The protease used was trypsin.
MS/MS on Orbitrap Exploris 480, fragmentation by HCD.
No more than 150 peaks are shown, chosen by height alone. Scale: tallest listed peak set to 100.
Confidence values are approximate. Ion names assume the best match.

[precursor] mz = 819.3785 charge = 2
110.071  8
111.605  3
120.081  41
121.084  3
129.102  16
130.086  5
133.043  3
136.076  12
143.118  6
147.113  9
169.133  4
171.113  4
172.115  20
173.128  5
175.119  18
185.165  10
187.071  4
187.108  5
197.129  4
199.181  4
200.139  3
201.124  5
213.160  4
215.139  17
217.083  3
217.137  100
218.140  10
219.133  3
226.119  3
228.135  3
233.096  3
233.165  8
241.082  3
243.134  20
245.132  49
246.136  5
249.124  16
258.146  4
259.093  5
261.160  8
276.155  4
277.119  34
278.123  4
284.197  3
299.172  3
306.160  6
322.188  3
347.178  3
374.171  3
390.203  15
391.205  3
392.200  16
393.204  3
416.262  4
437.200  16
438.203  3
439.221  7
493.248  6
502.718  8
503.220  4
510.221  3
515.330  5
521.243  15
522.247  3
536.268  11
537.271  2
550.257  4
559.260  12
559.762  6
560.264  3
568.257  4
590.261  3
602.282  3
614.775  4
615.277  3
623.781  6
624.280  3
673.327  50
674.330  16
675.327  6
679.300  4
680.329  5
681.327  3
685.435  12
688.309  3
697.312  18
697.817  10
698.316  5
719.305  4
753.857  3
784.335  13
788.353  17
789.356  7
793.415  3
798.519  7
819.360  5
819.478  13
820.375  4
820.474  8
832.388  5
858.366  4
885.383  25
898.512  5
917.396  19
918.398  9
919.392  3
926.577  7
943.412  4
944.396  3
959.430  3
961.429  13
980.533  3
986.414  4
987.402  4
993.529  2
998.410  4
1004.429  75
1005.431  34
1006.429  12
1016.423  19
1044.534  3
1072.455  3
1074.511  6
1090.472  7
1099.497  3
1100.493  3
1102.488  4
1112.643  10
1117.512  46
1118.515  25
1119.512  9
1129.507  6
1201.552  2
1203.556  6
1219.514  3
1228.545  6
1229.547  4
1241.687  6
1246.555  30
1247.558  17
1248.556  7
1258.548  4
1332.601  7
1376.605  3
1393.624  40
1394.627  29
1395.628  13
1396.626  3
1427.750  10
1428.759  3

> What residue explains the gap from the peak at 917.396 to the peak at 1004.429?
The residue matching the gap of 87.033 is serine (S), residue mass 87.032.

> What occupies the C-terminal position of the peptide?
R (arginine).

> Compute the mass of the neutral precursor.
The m/z less the proton mass (1.00728), all multiplied by 2, is 1636.742 Da.

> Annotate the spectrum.
175.119: y1+ | 306.160: y2+ | 437.200: y3+ | 536.268: y4+ | 673.327: y5+ | 788.353: y6+ | 917.396: y7+ | 1004.429: y8+ | 502.718: y8++ | 1117.512: y9+ | 559.260: y9++ | 1246.555: y10+ | 623.781: y10++ | 1393.624: y11+ | 697.312: y11++ | 753.857: y12++ | 245.132: b2+ | 392.200: b3+ | 521.243: b4+ | 1102.488: b9+ | 1201.552: b10+ | 1332.601: b11+ | 986.414: y8-H2O+ | 987.402: y8-NH3+ | 1099.497: y9-H2O+ | 1100.493: y9-NH3+ | 550.257: y9-H2O++ | 1228.545: y10-H2O+ | 614.775: y10-H2O++ | 1376.605: y11-NH3+ | 688.309: y11-H2O++ | 832.388: b7-H2O+ | 217.137: a2+ | 493.248: a4+ | 173.128: int. LS-CO | 201.124: int. LS | 215.139: int. EL-CO | 217.083: int. SE | 233.165: int. IF-CO | 243.134: int. EL | 249.124: int. FE-CO | 261.160: int. IF | 277.119: int. FE | 390.203: int. IFE | 110.071: imm(H) | 120.081: imm(F) | 121.084: imm(F) iso1 | 218.140: a2+ iso1 | 246.136: b2+ iso1 | 278.123: int. FE iso1 | 391.205: int. IFE iso1 | 393.204: b3+ iso1 | 438.203: y3+ iso1 | 503.220: y8++ iso1 | 522.247: b4+ iso1 | 537.271: y4+ iso1 | 559.762: y9++ iso1 | 560.264: y9++ iso2 | 615.277: y10-H2O++ iso1 | 624.280: y10++ iso1 | 674.330: y5+ iso1 | 675.327: y5+ iso2 | 697.817: y11++ iso1 | 698.316: y11++ iso2 | 789.356: y6+ iso1 | 918.398: y7+ iso1 | 1005.431: y8+ iso1 | 1006.429: y8+ iso2 | 1118.515: y9+ iso1 | 1119.512: y9+ iso2 | 1229.547: y10-H2O+ iso1 | 1247.558: y10+ iso1 | 1248.556: y10+ iso2 | 1394.627: y11+ iso1 | 1395.628: y11+ iso2 | 1396.626: y11+ iso3

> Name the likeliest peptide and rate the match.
{"MIFELSEDHVMMR": 0.99}

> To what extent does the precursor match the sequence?
Error +0.8 ppm vs. calculated m/z 819.3779.

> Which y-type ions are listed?
y1, y2, y3, y4, y5, y6, y7, y8, y9, y10, y11 and y12.

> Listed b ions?
b2, b3, b4, b9, b10 and b11.

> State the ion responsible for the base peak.
Peak m/z 217.137 -> a2+: the first 2 residues (MI), charge 1+, minus CO.